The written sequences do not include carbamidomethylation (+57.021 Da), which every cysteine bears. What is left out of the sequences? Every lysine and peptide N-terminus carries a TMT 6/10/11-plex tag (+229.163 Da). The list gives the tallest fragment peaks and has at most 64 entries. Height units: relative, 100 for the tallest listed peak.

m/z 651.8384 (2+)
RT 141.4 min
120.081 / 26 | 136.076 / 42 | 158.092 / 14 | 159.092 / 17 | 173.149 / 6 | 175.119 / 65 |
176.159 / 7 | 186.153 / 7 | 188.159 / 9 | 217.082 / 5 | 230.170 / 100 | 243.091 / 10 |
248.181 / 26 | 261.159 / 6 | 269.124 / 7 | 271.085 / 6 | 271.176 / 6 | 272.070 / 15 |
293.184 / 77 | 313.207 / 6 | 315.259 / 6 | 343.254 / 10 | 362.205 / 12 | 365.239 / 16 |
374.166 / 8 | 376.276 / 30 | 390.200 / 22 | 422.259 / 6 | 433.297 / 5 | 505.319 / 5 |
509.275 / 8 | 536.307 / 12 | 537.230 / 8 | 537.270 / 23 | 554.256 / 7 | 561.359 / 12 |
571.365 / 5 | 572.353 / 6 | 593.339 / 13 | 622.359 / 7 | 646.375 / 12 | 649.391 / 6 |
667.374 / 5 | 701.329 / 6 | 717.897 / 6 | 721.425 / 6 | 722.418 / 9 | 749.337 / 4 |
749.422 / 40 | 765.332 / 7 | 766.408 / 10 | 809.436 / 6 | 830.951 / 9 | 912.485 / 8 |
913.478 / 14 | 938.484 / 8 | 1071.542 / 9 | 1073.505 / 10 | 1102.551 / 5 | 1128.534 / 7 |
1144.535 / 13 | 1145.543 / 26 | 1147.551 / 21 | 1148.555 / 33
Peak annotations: 230.17 -> whole tag; 175.12 -> y1; 136.08 -> imm(Y); 749.42 -> b4; 120.08 -> imm(F); 537.27 -> b2; 390.20 -> b1; 913.48 -> y7; 158.09 -> y1-NH3; 362.21 -> a1; 766.41 -> y6; 912.49 -> b5; 509.28 -> a2; 374.17 -> y3-NH3; 537.23 -> y4-NH3; 622.36 -> a3; 554.26 -> y4; 721.43 -> a4
Best hit: CFLVYSER (confidence 0.98)
Modifications: only the fixed ones; Formula: C56[13C]4H92N13[15N]O16S; Theoretical neutral mass: 1301.6641 Da; Share of listed intensity explained: 44%; Taxon: Homo sapiens

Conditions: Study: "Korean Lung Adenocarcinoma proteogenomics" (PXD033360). Organism: Homo sapiens. Conditions of this sample: material: lung tissue; clinical group: never-smoker lung adenocarcinoma without EGFR or ALK alteration; extract: tryptic peptides, high-pH reversed-phase fraction, global proteome; fraction: 12. Digested with trypsin. Precursors were fragmented using HCD; instrument: Q Exactive.